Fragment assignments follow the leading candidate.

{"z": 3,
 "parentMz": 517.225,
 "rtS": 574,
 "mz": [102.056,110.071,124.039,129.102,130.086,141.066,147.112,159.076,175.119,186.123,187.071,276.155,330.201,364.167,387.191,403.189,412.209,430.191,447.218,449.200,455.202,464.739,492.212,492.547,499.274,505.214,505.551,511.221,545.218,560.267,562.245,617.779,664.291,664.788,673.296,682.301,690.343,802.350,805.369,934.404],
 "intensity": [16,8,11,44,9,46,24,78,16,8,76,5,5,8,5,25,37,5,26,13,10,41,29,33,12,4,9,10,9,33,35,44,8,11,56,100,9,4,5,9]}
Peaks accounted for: 102.056: imm(E), 129.102: y1-H2O, 130.086: y1-NH3, 147.112: y1, 159.076: a2, 186.123: int GK, 187.071: b2, 276.155: y2, 403.189: y7(2+), 430.191: y4-NH3, 447.218: y4, 455.202: y12(3+), 511.221: prec-H2O(3+), 545.218: y5-NH3, 560.267: y10(2+), 562.245: y5, 617.779: y11(2+), 673.296: y12-H2O(2+), 682.301: y12(2+), 690.343: y6, 805.369: y7, 934.404: y8
Proposed sequence: GEEDGKEDKN[+0.9840]GNEK (firm, 99%)
Mods: deamidation on N10
Bonds covered: 10 of 13
Protein: High mobility group nucleosome-binding domain-containing protein 5 (HMGN5, P82970)
Residues whose order the peaks leave open: G1-E2, G5-K6, G11-N12

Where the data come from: Source species: Homo sapiens. Recorded for this sample: material: cell line; strain: 59M. Proteins were proteolysed with trypsin. Fragmentation type: HCD.